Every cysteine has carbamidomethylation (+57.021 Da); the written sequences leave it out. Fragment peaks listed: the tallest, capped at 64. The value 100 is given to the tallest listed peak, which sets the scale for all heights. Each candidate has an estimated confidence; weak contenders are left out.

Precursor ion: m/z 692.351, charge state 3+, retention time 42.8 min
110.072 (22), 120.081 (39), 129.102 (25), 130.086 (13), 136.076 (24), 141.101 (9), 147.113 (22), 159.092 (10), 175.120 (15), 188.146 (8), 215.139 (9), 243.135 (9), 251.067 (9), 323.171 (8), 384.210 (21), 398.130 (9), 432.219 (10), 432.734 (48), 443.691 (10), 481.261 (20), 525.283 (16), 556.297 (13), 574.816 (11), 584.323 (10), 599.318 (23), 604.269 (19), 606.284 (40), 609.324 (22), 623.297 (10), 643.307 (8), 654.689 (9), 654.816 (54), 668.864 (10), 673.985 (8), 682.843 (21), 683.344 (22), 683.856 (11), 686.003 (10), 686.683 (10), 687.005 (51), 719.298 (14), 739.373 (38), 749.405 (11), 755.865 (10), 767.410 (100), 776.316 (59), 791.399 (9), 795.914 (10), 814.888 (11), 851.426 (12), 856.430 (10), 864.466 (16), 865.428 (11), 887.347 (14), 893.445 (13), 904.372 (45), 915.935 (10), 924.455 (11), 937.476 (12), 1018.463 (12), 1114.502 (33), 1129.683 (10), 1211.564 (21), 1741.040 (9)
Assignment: VPFTPGPAPPPLQGDGDQER (90%)
Elemental formula: C92H139N25O30
Bonds covered: 10 of 19
Precursor neutral mass: 2074.031 Da
Residues the ladder does not order: V1-G6, P7-A8, P11-L12, G16-D17, Q18-E19
Marked peaks: b8 at 767.410, y7 at 776.316, y12^2 at 654.816, y8 at 904.372, y11^2 at 606.284, immonium F at 120.081, y10 at 1114.502, b6 at 599.318, y11 at 1211.564, y5 at 604.269, b9 at 864.466, y1 at 175.120, y8-NH3 at 887.347, y6 at 719.298, b8-H2O at 749.405, y3 at 432.219, y8-H2O^2 at 443.691, int. PGPA at 323.171

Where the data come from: Organism(s): Scophthalmus maximus. The sample: material: liver lipid droplets; time: 48 hours post-injection; treatment: PBS injection (control). The peptides result from digestion with trypsin. For these measurements the instrument was Q Exactive HF and fragmentation was done by HCD.